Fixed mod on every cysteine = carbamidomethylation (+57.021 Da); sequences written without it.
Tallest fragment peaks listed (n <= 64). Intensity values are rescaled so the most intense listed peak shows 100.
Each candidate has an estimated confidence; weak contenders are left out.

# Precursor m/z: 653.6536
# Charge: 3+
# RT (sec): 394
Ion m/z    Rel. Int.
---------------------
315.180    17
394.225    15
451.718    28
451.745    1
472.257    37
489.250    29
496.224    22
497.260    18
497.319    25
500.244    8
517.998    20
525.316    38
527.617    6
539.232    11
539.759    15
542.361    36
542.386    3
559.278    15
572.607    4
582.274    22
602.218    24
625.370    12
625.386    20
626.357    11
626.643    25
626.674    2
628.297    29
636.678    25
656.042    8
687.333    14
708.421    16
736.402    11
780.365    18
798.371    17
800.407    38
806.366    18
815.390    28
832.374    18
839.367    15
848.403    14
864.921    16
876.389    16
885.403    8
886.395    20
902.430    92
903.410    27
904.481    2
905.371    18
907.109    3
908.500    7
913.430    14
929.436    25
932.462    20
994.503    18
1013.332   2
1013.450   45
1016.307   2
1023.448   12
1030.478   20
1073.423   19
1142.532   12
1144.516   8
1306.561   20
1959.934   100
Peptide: RGTPIQM[+15.9949]EQSQQSTHSK
Match probability: 0.99
Lower-ranked matches: none
PTMs: oxidation on M7; Monoisotopic mass: 1957.9276 Da; Precursor mass error: +5.8 ppm; Share of listed intensity explained: 41%; Bonds covered: 10 of 16; Protein: Predicted gene, 50092 (Gm50092, A0A3Q4EGK1); Location: 365-381; Organism: Mus musculus; Residues the ladder does not order: R1-T3, P4-I5, T14-K17
Fragment ions:
472.26: y4
559.28: y5
687.33: y6
815.39: y7
902.43: y8
451.72: y8++
1030.48: y9
1306.56: y11
315.18: b3
525.32: b5
800.41: b7
929.44: b8
798.37: y7-NH3
885.40: y8-NH3
1013.45: y9-NH3
394.23: b4-H2O
736.40: b7-CH4SO
628.30: b11-NH3++
497.32: a5

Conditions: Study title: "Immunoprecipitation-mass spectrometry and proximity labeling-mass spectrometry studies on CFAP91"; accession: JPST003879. The sample comes from Mus musculus. Conditions of this sample: method: nanoLC-MS/MS, timsTOF Pro. Protein cleavage by trypsin.